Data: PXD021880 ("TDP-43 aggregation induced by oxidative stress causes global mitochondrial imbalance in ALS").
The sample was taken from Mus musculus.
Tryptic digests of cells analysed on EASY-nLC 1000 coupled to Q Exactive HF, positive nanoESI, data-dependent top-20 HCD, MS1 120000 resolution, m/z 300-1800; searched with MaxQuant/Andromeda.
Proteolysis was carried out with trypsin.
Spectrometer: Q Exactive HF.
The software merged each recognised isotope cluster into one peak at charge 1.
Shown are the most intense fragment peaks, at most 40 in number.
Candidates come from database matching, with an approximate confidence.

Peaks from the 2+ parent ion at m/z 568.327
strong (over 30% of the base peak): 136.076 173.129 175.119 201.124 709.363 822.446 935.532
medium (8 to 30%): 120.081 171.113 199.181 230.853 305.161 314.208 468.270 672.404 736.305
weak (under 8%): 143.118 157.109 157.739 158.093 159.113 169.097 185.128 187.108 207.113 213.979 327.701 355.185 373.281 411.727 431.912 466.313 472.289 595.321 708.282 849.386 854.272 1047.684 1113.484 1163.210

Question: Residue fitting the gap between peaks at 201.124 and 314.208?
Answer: Gap of 113.084 observed, consistent with residue mass 113.084 for leucine or isoleucine (L/I).

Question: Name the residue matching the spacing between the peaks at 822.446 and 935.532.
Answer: The gap is 113.086, which matches leucine or isoleucine (L/I), residue mass 113.084.

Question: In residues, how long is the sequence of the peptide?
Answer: Length: 9 residues.

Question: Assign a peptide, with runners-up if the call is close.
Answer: SIILNEYKR (99%)

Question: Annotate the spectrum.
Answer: {"a2": 173.129, "b2": 201.124, "y7": 935.532, "y6": 822.446, "y5": 709.363, "y1": 175.119, "imm. Y": 136.076, "b3": 314.208, "y7(2+)": 468.270, "y4": 595.321, "y1-NH3": 158.093, "y6(2+)": 411.727, "y1-H2O": 157.109, "y5(2+)": 355.185}

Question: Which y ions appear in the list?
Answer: y1, y4, y5, y6 and y7.